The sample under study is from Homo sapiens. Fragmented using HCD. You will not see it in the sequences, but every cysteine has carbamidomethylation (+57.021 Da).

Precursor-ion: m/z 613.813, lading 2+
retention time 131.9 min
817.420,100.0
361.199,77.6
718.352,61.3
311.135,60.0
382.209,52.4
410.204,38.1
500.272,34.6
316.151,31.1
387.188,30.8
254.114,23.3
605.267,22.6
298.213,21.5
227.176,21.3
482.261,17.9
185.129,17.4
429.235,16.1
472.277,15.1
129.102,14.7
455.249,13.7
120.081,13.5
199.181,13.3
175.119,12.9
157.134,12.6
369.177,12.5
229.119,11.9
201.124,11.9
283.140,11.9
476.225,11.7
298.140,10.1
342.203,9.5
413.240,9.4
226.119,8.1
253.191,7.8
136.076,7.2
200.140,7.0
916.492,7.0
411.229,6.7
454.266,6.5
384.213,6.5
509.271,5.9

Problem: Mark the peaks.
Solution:
175.12 y1
226.12 a3
254.11 b3
283.14 a4
311.14 b4
342.20 internal-VIE
361.20 y2
382.21 a5
410.20 b5
476.23 y3
509.27 b6
605.27 y4
718.35 y5
817.42 y6
916.49 y7

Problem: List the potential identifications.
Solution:
1. (-17.03)-QAAGVVIEDWR | 99%

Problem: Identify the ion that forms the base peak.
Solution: The peak at m/z 817.420 is the ion y6, which here means the last 6 residues (VIEDWR), charge 1+.

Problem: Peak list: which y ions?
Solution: y1, y2, y3, y4, y5, y6 and y7.

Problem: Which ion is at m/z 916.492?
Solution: The m/z 916.492 peak is y7, meaning the last 7 residues (VVIEDWR), charge 1+.